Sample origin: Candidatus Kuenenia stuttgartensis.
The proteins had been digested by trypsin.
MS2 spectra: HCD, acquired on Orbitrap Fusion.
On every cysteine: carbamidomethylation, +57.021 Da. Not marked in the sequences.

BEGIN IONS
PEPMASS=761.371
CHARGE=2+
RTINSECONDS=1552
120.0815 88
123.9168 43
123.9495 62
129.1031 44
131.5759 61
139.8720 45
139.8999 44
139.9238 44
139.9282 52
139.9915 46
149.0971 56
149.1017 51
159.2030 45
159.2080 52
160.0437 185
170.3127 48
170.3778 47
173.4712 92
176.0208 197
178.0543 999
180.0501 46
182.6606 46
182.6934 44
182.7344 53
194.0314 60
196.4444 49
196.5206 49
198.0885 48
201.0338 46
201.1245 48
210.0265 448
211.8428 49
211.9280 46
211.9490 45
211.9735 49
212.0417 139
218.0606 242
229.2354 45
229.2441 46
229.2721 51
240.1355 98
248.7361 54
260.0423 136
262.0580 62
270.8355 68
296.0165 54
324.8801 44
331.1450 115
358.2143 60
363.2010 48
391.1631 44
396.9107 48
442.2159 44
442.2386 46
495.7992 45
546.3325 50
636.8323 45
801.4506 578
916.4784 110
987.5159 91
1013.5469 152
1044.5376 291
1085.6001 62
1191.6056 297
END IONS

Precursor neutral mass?
1520.727 Da, calculated as (m/z − 1.00728) × 2.

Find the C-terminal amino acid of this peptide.
Arginine, symbol R.

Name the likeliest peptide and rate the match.
* GCIFGADPELVSTR [confident]

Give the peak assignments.
363.2010: y3 +STR; 801.4506: y7; 916.4784: y8 +D; 987.5159: y9 +A; 1044.5376: y10 +G; 1191.6056: y11 +F; 218.0606: b2 +GC; 331.1450: b3 +I; 391.1631: internal FGAD; 120.0815: F immonium